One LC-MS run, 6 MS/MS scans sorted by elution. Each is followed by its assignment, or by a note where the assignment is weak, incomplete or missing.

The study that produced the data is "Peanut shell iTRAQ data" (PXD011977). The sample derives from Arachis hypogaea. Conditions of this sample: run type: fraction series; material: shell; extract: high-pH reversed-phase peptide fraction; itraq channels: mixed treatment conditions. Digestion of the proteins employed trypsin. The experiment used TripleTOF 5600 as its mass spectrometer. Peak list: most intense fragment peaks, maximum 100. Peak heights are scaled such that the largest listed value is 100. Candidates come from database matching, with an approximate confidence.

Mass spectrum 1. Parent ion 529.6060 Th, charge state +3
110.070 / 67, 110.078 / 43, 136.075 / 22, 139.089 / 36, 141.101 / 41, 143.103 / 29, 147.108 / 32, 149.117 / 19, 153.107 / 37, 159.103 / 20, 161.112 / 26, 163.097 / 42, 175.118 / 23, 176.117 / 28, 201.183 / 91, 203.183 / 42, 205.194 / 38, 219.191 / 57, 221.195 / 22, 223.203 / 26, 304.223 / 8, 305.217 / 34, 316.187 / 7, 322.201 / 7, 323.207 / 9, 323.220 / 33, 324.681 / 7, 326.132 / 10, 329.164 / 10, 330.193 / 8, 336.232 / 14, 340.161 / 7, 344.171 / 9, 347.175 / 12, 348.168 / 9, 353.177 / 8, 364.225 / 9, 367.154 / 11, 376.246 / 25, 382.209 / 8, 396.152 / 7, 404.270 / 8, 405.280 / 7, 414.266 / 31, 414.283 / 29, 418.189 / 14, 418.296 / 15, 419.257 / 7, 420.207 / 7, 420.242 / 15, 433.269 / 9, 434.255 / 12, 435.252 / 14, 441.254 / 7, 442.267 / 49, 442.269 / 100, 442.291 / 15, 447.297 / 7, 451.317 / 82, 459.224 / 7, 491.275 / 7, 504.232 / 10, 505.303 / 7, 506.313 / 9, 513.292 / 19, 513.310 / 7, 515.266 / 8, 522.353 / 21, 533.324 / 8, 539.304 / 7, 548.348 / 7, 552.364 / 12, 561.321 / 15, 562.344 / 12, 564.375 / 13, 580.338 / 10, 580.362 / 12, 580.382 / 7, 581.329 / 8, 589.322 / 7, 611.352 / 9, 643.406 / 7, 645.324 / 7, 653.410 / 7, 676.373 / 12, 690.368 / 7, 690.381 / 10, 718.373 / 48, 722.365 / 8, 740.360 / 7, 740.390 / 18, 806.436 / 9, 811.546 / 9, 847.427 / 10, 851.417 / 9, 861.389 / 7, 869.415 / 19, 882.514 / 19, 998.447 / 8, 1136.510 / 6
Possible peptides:
- [+304.2054]-HFEEC[+57.0215]EK[+304.2054], 55%
What each peak is:
| m/z | ion |
|---|---|
| 451.317 | y1 |
| 580.362 | y2 |
| 740.390 | y3 |
| 442.269 | b1 |
| 718.373 | b3 |
| 847.427 | b4 |
| 504.232 | b5^2 |
| 1136.510 | b6 |
| 562.344 | y2-H2O |
| 851.417 | y4-H2O |
| 414.283 | a1 |
| 690.381 | a3 |
| 110.070 | immonium H |

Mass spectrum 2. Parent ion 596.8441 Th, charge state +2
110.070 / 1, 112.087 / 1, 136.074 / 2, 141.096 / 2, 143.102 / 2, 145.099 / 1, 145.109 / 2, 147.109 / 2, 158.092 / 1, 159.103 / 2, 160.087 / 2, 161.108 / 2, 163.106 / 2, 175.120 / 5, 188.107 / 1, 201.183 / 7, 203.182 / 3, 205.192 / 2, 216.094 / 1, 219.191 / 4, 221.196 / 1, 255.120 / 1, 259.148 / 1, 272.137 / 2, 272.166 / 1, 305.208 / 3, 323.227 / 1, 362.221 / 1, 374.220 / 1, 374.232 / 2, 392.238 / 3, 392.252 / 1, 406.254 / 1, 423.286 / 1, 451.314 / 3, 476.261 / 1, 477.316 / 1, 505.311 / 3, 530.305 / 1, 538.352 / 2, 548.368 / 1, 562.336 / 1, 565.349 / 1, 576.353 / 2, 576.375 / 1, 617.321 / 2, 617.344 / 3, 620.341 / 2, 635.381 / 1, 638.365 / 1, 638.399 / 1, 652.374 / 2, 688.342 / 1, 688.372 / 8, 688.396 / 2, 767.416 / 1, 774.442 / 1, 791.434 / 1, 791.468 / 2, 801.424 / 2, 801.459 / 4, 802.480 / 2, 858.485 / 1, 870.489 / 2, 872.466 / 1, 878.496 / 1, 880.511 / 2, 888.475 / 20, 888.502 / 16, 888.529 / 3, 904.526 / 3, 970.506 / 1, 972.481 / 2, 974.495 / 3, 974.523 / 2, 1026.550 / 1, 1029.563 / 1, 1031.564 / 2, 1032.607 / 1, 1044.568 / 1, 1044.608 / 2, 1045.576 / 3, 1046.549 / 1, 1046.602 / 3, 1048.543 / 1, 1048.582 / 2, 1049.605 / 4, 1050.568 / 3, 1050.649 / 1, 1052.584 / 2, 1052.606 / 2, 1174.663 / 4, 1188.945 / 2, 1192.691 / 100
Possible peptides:
- [+304.2054]-SIASQLNR, 90%
Precursor mass error: -11.9 ppm
Matched intensity: 43%
Taxon: Arachis hypogaea
What each peak is:
| m/z | ion |
|---|---|
| 175.120 | y1 |
| 530.305 | y4 |
| 617.344 | y5 |
| 688.372 | y6 |
| 801.459 | y7 |
| 392.238 | b1 |
| 576.375 | b3 |
| 791.468 | b5 |
| 904.526 | b6 |
| 158.092 | y1-NH3 |
| 272.137 | y2-NH3 |
| 774.442 | b5-NH3 |
| 548.368 | a3 |
| 1192.691 | prec |
| 112.087 | immonium R-NH3 |

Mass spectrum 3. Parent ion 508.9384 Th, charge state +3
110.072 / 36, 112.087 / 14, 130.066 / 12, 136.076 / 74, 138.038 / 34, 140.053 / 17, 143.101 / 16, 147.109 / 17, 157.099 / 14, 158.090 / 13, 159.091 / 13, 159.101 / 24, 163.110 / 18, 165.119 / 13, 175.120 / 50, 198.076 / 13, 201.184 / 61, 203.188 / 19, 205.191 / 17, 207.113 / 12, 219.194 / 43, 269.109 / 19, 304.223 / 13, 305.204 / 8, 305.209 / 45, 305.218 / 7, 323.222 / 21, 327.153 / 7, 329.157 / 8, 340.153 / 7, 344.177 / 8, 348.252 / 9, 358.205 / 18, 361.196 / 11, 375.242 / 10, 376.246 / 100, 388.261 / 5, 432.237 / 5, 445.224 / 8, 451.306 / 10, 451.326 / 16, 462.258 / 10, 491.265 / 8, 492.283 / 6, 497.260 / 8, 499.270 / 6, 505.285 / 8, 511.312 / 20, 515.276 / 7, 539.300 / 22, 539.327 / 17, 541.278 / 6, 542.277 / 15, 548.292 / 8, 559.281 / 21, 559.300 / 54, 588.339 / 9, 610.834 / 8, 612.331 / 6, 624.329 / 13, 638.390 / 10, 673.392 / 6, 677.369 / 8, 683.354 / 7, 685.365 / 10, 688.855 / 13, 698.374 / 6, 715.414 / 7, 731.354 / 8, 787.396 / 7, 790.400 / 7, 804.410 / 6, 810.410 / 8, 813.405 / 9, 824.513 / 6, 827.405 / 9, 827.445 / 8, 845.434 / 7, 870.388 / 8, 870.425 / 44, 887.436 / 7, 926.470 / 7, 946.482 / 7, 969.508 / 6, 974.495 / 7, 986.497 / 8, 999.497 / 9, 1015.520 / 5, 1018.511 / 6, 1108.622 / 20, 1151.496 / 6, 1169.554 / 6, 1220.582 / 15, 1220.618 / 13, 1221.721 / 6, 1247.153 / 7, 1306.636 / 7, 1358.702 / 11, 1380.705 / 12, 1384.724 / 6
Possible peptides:
- [+304.2054]-AYVGDRPTWR, 90%
Precursor mass error: -14.3 ppm
Matched intensity: 37%
Taxon: Arachis hypogaea
What each peak is:
| m/z | ion |
|---|---|
| 175.120 | y1 |
| 361.196 | y2 |
| 559.300 | y4 |
| 358.205 | y5^2 |
| 887.436 | y7 |
| 986.497 | y8 |
| 376.246 | b1 |
| 638.390 | b3 |
| 158.090 | y1-NH3 |
| 344.177 | y2-NH3 |
| 445.224 | y3-NH3 |
| 541.278 | y4-H2O |
| 542.277 | y4-NH3 |
| 698.374 | y5-NH3 |
| 813.405 | y6-NH3 |
| 870.425 | y7-NH3 |
| 969.508 | y8-NH3 |
| 348.252 | a1 |
| 511.312 | a2 |
| 329.157 | internal GDR |
| 112.087 | immonium R-NH3 |
| 136.076 | immonium Y |
| 159.091 | immonium W |
| 305.209 | cleaved tag |

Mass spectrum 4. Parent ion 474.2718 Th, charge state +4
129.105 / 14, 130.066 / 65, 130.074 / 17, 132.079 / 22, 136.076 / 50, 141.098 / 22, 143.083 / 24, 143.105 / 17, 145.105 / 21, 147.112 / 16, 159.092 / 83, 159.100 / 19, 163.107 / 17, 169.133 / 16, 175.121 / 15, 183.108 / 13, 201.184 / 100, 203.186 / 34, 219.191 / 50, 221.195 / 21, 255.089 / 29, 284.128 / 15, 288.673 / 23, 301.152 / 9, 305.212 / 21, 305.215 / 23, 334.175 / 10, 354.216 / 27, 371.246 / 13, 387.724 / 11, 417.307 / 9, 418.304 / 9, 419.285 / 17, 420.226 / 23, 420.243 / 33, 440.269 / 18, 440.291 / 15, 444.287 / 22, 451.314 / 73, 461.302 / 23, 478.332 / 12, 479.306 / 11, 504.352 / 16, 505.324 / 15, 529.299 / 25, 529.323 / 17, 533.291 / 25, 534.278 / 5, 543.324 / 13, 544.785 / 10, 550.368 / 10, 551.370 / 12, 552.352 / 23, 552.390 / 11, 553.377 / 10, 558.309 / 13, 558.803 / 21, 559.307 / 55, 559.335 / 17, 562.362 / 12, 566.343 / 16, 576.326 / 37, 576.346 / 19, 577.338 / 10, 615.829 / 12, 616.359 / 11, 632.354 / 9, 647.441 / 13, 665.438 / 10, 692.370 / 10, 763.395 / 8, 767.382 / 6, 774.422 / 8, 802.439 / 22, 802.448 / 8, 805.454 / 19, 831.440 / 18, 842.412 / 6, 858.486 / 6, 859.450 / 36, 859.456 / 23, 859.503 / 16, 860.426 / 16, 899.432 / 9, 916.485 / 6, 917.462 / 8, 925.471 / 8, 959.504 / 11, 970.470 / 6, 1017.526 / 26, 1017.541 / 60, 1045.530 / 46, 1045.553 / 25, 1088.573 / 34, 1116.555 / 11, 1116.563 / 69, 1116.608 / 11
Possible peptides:
- [+304.2054]-RDPEGWAILTK[+304.2054], 75%
What each peak is:
| m/z | ion |
|---|---|
| 451.314 | y1 |
| 552.352 | y2 |
| 665.438 | y3 |
| 461.302 | b1 |
| 576.346 | b2 |
| 288.673 | b2^2 |
| 802.439 | b4 |
| 859.456 | b5 |
| 1045.530 | b6 |
| 1116.563 | b7 |
| 647.441 | y3-H2O |
| 559.307 | b2-NH3 |
| 842.412 | b5-NH3 |
| 1017.541 | a6 |
| 1088.573 | a7 |
| 159.092 | immonium W |
| 305.212 | cleaved tag |

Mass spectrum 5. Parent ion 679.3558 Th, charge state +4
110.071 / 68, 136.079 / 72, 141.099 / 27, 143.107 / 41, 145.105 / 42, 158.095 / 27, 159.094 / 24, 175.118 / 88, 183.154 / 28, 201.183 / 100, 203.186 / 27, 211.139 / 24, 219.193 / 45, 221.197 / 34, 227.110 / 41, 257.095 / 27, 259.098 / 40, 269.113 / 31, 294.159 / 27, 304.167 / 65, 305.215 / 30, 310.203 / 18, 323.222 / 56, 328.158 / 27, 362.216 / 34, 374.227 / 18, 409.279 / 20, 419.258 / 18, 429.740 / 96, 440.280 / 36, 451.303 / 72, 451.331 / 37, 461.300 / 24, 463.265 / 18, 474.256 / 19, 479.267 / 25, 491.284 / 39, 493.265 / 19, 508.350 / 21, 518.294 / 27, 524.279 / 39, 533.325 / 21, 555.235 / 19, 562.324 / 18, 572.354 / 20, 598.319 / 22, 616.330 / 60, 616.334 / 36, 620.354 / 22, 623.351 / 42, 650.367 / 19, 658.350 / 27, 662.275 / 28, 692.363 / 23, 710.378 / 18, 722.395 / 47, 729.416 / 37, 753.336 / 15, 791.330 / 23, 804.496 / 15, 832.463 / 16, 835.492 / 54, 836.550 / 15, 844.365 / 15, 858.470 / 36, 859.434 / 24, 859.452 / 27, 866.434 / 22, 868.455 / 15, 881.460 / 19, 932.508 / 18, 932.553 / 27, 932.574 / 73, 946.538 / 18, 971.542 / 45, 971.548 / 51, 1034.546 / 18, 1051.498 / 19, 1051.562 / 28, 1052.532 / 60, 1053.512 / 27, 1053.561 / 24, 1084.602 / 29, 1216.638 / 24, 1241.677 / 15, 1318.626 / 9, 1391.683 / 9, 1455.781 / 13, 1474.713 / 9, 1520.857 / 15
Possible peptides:
- [+304.2054]-SSHIEIINEQPETPLVVYVSR, 95%
Precursor mass error: -24.0 ppm
Matched intensity: 26%
What each peak is:
| m/z | ion |
|---|---|
| 175.118 | y1 |
| 524.279 | y4 |
| 623.351 | y5 |
| 835.492 | y7 |
| 932.553 | y8 |
| 616.334 | b3 |
| 729.416 | b4 |
| 858.470 | b5 |
| 429.740 | b5^2 |
| 971.548 | b6 |
| 1455.781 | b10 |
| 158.095 | y1-NH3 |
| 1241.677 | y11-H2O |
| 598.319 | b3-H2O |
| 409.279 | internal PLVV |
| 110.071 | immonium H |
| 136.079 | immonium Y |

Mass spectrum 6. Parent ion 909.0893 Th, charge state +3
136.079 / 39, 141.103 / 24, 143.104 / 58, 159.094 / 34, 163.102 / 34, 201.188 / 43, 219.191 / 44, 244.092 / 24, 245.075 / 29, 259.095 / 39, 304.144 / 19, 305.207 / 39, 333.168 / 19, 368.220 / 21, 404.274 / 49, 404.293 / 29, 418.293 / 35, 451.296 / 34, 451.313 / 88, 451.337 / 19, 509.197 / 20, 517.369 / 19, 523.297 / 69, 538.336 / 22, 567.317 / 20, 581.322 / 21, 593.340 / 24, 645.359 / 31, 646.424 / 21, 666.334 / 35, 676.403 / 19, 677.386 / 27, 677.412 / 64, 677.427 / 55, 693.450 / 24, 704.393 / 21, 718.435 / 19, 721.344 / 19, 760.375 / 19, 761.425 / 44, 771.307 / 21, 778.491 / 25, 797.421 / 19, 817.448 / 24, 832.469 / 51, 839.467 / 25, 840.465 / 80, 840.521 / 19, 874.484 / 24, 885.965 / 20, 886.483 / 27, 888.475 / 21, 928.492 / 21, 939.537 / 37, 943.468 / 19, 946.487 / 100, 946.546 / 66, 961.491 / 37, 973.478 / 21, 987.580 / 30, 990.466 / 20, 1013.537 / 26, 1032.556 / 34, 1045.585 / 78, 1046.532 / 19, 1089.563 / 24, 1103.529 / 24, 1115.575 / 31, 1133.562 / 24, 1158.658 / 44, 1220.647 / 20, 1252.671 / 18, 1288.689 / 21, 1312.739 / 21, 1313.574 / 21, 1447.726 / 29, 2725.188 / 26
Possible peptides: no reliable match